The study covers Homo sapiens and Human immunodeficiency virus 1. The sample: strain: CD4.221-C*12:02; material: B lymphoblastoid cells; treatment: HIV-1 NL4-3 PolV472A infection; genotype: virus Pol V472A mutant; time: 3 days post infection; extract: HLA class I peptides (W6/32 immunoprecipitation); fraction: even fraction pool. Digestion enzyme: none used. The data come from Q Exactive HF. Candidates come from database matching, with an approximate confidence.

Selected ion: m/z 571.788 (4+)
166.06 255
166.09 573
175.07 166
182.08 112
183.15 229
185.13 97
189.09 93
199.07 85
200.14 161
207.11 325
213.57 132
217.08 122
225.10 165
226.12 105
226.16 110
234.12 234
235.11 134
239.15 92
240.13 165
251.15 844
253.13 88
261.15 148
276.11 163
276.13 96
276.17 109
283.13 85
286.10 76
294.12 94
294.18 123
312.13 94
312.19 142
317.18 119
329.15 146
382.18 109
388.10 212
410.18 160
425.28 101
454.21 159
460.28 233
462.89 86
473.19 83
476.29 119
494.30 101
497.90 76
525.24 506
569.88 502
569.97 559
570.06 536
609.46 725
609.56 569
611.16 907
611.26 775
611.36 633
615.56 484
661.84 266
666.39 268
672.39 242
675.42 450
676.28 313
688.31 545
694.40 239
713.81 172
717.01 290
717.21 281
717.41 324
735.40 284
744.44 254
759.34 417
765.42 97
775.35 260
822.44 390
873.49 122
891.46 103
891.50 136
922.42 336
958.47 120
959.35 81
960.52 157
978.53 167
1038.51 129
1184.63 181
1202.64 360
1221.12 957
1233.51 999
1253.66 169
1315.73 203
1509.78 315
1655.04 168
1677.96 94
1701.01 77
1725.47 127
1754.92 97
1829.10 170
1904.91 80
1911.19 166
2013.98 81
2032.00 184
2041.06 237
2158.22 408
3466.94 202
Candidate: KTSDDEVFKYLAKAYASNHP
P(correct): 0.90
Also possible: none in contention
Modifications: none | Matched intensity: 13% | Cleavages seen: 9 of 19 | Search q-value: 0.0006 | Protein match: Carboxypeptidase D (CPD, O75976) | Protein positions: 281-300 | Protein's organism: Homo sapiens | Stretches of unproven order: K1-E6, K9-L11, A12-K13, S17-N18, H19-P20
Interpreted peaks: 253.13 y_2; 454.21 y_4; 525.24 y_5; 676.28 b_6; 688.31 y_6; 759.34 y_7; 775.35 b_7; 922.42 b_8; 958.47 y_9; 1509.78 y_13; 2032.00 b_18
Probable co-eluting peptide: IHPTIISESFQKALE (3+), giving 251.15 b_2; 261.15 y_2; 460.28 y_4; 675.42 b_6; 735.40 y_6; 822.44 y_7; 891.50 b_8; 978.53 b_9; 1038.51 y_9; 1253.66 b_11